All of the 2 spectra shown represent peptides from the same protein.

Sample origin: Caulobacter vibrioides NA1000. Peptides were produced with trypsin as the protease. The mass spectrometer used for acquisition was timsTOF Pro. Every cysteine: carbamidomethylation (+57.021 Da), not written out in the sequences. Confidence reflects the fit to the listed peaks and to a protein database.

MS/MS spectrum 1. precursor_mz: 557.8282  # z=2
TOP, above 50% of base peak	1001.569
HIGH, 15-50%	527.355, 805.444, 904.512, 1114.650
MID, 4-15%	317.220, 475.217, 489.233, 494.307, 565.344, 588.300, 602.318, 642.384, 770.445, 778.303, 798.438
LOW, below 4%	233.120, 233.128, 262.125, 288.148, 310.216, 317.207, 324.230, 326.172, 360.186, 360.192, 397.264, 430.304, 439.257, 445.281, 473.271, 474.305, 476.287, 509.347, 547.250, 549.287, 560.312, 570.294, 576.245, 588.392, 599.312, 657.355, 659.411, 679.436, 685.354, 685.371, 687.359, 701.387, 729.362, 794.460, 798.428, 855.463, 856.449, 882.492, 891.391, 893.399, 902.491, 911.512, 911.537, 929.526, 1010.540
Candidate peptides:
1) LPVYDPLIGK (confidence 0.99)
Annotation: 310.22 (b3+); 317.22 (y3+); 324.23 (int PLI); 326.17 (int DPL); 360.19 (int PVY); 430.30 (y4+); 439.26 (int DPLI); 445.28 (a4+); 473.27 (b4+); 475.22 (int PVYD); 489.23 (int YDPL); 527.36 (y5+); 570.29 (b5-H2O+); 588.30 (b5+); 642.38 (y6+); 657.36 (a6+); 685.35 (b6+); 770.45 (a7+); 798.44 (b7+); 805.44 (y7+); 904.51 (y8+); 911.51 (b8+); 1001.57 (y9+); 1114.65 (prec+)

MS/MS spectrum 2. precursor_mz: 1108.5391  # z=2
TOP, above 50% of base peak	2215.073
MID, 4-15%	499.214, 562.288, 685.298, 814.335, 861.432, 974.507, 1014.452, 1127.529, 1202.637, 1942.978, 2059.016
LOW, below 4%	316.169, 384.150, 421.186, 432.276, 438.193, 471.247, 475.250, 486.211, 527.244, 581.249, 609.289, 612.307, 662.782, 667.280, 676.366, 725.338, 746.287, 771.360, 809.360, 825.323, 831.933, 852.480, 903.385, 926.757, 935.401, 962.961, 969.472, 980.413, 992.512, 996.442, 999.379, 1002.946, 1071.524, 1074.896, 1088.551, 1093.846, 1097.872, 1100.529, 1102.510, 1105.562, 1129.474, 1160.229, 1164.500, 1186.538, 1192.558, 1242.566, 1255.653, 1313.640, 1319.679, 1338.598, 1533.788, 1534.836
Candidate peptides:
1) SADPQWETVIDLDALSAAEGK (confidence 0.99)
Annotation: 475.25 (y5+); 499.21 (b5+); 562.29 (y6+); 667.28 (b6-H2O+); 685.30 (b6+); 814.34 (b7+); 861.43 (y9+); 974.51 (y10+); 996.44 (b9-H2O+); 1014.45 (b9+); 1071.52 (y11-H2O+); 1127.53 (b10+); 1202.64 (y12+); 1242.57 (b11+); 1942.98 (y18+)

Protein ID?
Prolyl endopeptidase family (CCNA_03801, A0A0H3CCK4).

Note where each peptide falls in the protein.
SADPQWETVIDLDALSAAEGK (157-177), LPVYDPLIGK (538-547).

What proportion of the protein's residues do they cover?
Of the 753 residues in the protein, the peptides cover 31, or 4%.